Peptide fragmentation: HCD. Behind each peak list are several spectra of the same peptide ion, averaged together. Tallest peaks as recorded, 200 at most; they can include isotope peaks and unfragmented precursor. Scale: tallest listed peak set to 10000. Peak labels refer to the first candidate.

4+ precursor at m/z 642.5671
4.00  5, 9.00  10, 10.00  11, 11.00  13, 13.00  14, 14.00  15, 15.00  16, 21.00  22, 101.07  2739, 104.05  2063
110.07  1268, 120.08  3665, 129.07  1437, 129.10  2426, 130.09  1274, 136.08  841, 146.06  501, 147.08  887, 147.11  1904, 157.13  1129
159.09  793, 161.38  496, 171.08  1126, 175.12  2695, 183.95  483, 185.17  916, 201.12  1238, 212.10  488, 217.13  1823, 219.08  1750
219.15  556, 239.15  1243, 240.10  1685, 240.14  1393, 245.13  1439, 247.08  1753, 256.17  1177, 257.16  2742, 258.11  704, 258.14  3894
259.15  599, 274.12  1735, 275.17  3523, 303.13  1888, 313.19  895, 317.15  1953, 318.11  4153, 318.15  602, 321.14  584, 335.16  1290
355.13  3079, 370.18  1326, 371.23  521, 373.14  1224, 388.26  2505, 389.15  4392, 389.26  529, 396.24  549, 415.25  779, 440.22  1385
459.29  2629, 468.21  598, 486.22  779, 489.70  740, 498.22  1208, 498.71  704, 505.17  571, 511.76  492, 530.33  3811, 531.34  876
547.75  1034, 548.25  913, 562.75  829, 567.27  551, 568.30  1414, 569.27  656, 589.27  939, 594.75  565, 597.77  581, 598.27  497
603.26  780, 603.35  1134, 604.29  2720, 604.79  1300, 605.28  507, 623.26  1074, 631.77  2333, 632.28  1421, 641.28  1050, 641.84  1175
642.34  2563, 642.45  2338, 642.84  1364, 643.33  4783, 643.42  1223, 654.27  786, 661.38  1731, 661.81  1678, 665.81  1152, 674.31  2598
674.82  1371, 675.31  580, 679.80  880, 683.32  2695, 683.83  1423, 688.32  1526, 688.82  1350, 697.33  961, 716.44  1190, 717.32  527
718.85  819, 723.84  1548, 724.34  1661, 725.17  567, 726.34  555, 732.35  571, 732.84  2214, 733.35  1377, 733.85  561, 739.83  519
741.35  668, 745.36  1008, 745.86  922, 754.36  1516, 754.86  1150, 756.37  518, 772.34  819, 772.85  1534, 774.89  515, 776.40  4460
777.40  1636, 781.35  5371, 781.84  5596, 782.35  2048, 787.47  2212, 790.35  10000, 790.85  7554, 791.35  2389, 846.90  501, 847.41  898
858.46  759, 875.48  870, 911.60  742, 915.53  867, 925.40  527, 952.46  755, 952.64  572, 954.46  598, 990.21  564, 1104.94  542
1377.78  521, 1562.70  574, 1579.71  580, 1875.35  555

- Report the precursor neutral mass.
  Neutral mass: 2566.239 Da; formula: (m/z − 1.00728) × 4.

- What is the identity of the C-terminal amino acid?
  Lysine (K)

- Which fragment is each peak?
  immonium Q = 101.07 | immonium M = 104.05 | immonium F = 120.08 | y1-H2O = 129.10 | y1-NH3 = 130.09 | y1 = 147.11 | b2-H2O = 240.10 | internal AAI = 256.17 | y5-NH3++ = 257.16 | b2 = 258.11 | y2-NH3 = 258.14 | y2-NH3 isotope = 259.15 | internal MAA = 274.12 | y2 = 275.17 | internal AIQ = 313.19 | internal DMA = 318.11 | y3-NH3 = 371.23 | y3 = 388.26 | internal DMAA = 389.15 | y3 isotope = 389.26 | y4 = 459.29 | y5 = 530.33 | y5 isotope = 531.34 | y6 = 661.38 | y7 = 776.40 | y7 isotope = 777.40 | b14-NH3 = 1562.70 | b14 = 1579.71

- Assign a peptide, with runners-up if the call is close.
  EQDLVQPFVEGLADIVDMAAIQK, carrying a potassium ion in place of a proton (+37.956 Da) at an undetermined site
Assignment confidence: 99%

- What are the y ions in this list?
  y1, y2, y3, y4, y5, y6 and y7.